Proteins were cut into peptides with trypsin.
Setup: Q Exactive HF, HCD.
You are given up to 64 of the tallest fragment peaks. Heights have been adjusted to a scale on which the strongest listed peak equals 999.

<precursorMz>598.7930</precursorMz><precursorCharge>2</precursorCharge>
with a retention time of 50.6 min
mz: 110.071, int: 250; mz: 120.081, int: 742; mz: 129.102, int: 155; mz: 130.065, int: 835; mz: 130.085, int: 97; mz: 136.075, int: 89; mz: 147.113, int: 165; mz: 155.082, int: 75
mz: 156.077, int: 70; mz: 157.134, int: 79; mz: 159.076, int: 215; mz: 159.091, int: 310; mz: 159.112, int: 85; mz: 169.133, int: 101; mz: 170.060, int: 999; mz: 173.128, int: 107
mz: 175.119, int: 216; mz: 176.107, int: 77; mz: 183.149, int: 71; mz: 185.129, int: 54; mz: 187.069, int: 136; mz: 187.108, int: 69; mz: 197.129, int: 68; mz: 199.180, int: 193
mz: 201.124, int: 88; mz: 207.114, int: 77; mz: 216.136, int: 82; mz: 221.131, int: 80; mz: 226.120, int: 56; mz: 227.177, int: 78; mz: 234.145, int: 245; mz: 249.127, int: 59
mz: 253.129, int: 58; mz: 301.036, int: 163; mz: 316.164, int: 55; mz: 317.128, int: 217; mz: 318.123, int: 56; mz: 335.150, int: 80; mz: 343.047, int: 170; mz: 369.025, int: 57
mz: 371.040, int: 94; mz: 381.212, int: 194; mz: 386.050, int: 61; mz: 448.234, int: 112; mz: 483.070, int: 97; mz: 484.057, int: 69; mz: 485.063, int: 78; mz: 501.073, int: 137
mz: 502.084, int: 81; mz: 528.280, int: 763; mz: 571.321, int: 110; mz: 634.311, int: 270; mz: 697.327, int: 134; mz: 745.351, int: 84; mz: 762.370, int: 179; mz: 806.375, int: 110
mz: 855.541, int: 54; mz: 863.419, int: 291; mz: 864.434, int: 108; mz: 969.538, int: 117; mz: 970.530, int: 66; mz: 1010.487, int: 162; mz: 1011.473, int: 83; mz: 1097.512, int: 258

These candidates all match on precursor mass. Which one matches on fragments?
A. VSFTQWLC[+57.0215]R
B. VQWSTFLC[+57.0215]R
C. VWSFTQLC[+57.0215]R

Answer: A (VSFTQWLC[+57.0215]R).

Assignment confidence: 90%
Ion assignments: 175.119: y1, 335.150: y2, 448.234: y3, 634.311: y4, 762.370: y5, 863.419: y6, 1010.487: y7, 1097.512: y8, 187.108: b2, 318.123: y2-NH3, 745.351: y5-NH3, 316.164: b3-H2O, 159.112: a2, 120.081: immonium F, 159.091: immonium W